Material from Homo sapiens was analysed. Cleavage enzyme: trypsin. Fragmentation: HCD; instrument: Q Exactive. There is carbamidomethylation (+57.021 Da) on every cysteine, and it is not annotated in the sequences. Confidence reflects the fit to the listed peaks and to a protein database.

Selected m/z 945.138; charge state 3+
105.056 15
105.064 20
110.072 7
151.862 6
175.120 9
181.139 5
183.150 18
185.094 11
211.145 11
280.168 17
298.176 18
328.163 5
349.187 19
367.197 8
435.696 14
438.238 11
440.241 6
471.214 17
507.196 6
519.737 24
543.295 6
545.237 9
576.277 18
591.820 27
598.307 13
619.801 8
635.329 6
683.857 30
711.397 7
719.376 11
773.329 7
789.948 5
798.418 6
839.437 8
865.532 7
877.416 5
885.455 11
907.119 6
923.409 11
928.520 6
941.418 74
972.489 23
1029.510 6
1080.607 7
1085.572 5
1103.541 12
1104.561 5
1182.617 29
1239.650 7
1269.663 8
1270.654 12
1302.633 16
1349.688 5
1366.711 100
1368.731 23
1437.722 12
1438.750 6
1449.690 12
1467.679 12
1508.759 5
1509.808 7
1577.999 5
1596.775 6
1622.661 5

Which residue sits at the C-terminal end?
R, arginine.

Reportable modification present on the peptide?
Yes, it is modified: oxidation on M4.

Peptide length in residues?
It has 32 residues.

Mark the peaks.
175.120 = y1 | 440.241 = y4 | 598.307 = y6 | 711.397 = y7 | 798.418 = y8 | 885.455 = y9 | 972.489 = y10 | 1085.572 = y11 | 543.295 = y11²⁺ | 1182.617 = y12 | 591.820 = y12²⁺ | 1269.663 = y13 | 635.329 = y13²⁺ | 1366.711 = y14 | 683.857 = y14²⁺ | 1437.722 = y15 | 719.376 = y15²⁺ | 1508.759 = y16 | 545.237 = b6 | 773.329 = b10 | 941.418 = b12 | 1467.679 = b18 | 1349.688 = y14-NH3 | 877.416 = b12-CH4SO | 923.409 = b12-H2O | 1449.690 = b18-H2O | 183.150 = int PL-CO | 185.094 = int PS | 211.145 = int PL | 280.168 = int PLS-H2O | 298.176 = int PLS | 110.072 = immonium H

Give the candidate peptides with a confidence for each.
PGTM[Oxidation]AAGGGGPAPLSSAAPSPLSSSLGTAGHR, secure, 99%

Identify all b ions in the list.
b6, b10, b12 and b18.

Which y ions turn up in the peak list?
y1, y4, y6, y7, y8, y9, y10, y11, y12, y13, y14, y15 and y16.

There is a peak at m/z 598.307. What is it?
The ion y6 accounts for m/z 598.307: the last 6 residues (GTAGHR), charge 1+.

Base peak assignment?
At m/z 1366.711: y14, corresponding to the last 14 residues (PSPLSSSLGTAGHR), charge 1+.